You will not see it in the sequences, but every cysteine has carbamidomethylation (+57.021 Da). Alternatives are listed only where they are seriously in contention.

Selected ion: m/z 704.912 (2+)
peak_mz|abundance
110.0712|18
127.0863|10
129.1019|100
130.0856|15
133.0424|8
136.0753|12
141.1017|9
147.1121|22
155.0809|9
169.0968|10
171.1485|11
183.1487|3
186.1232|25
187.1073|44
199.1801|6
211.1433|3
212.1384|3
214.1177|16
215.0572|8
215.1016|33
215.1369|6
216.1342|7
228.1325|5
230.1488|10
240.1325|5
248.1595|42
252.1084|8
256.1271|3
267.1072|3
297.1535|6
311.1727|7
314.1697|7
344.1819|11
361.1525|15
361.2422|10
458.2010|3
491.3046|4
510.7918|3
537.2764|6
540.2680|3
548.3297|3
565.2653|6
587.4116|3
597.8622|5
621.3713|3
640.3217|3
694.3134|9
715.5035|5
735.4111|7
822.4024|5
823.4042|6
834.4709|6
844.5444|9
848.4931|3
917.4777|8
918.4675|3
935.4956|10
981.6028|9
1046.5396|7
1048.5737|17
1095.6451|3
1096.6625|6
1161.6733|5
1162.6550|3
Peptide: DVVNHEKLLITK
Estimated probability: 99%
Modifications: none
Elemental formula: C63H109N17O19
Calculated monoisotopic mass: 1407.8086 Da
Matched intensity: 69%
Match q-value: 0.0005
Source protein: Large ribosomal subunit protein uL4 (rplD, P42921)
Organism: Bacillus subtilis
Observed mass: 1407.809 Da
Peptide ends: one end was not made by the enzyme
Residues the ladder does not order: D1-V2
What each peak is: 110.0712 (imm(H)) | 129.1019 (y1-H2O) | 130.0856 (y1-NH3) | 147.1121 (y1) | 186.1232 (internal VN-CO) | 187.1073 (a2) | 214.1177 (internal VN) | 215.1016 (b2) | 215.1369 (internal IT) | 230.1488 (y2-H2O) | 248.1595 (y2) | 252.1084 (internal NH) | 267.1072 (internal HE) | 314.1697 (b3) | 361.2422 (y3) | 491.3046 (y8^2) | 537.2764 (a5) | 548.3297 (y9^2) | 565.2653 (b5) | 587.4116 (y5) | 597.8622 (y10^2) | 694.3134 (b6) | 715.5035 (y6) | 822.4024 (b7) | 844.5444 (y7) | 917.4777 (b8-H2O) | 918.4675 (b8-NH3) | 935.4956 (b8) | 981.6028 (y8) | 1048.5737 (b9) | 1095.6451 (y9)

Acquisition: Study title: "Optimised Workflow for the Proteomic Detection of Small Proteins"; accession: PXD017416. Material from Bacillus subtilis subsp. subtilis str. 168 was analysed. Proteins were cut into peptides with trypsin. Peptides were fragmented with HCD.